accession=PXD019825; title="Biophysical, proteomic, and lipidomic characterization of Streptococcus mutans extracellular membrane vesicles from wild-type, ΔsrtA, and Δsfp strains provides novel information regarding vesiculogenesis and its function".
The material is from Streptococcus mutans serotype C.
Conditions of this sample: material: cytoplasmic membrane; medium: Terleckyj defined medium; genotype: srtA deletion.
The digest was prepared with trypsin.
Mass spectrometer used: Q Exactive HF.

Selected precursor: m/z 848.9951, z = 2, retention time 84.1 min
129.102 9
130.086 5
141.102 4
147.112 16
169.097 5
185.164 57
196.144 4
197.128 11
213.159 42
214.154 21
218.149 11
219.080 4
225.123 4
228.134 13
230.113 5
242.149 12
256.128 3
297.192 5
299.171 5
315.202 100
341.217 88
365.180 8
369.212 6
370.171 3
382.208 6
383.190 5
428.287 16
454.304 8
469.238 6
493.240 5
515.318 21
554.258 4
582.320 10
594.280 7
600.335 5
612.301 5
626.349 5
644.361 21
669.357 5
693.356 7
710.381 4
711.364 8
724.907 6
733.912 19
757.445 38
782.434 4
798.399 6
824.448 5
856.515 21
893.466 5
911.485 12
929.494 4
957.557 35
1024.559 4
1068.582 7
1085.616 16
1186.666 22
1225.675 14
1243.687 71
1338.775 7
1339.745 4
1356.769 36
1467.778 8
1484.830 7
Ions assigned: 147.112 = y1; 218.149 = y2; 315.202 = y3; 428.287 = y4; 515.318 = y5; 644.361 = y6; 757.445 = y7; 856.515 = y8; 957.557 = y9; 1085.616 = y10; 1186.666 = y11; 1243.687 = y12; 1356.769 = y13; 1484.830 = y14; 213.159 = b2; 341.217 = b3; 454.304 = b4; 129.102 = y1-H2O; 130.086 = y1-NH3; 297.192 = y3-H2O; 626.349 = y6-H2O; 1068.582 = y10-NH3; 1225.675 = y12-H2O; 1339.745 = y13-NH3; 733.912 = y14-H2O^2; 824.448 = b8-NH3; 185.164 = a2; 141.102 = internal PA-CO; 169.097 = internal PA; 214.154 = internal QL-CO; 228.134 = internal VQ; 230.113 = internal TQ; 242.149 = internal QL; 299.171 = internal QLG; 369.212 = internal SLPA
Matches:
#1 LVQLGTQTVLESLPAK - secure
Chemical formula: C76H133N19O24; Precursor mass error: -0.8 ppm; Matched intensity: 82%; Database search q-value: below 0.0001